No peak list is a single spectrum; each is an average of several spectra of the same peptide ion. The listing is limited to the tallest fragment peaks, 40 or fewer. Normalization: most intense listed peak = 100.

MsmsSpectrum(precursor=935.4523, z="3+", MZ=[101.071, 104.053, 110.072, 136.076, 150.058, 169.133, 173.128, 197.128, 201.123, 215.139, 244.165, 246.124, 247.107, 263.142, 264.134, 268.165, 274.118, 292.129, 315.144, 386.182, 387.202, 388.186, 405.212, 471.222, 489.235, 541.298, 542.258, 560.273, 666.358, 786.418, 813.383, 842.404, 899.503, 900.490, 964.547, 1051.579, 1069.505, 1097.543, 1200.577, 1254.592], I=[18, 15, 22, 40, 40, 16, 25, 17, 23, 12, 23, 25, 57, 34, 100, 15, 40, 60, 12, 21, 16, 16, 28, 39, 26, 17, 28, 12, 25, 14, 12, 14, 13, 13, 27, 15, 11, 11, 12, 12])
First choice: QYITALNIIHYMHDKYSYEASLM
Reliability: tentative
Lower-ranked matches: none
Labelled peaks: a1 at 101.071 | imm. M at 104.053 | imm. H at 110.072 | imm. Y at 136.076 | y1 at 150.058 | internal SL-CO at 173.128 | internal IT-H2O at 197.128 | internal SL at 201.123 | internal IT at 215.139 | y2 at 263.142 | a2 at 264.134 | b2-H2O at 274.118 | b2 at 292.129 | b3-H2O at 387.202 | b3-NH3 at 388.186 | b3 at 405.212 | b4-NH3 at 489.235 | internal KYSY at 542.258 | b5-NH3 at 560.273 | b7-H2O at 786.418 | b8-H2O at 899.503 | b8-NH3 at 900.490 | y20^2 at 1200.577

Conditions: The sample analysed here came from Escherichia coli. Tandem mass spectra were obtained by HCD.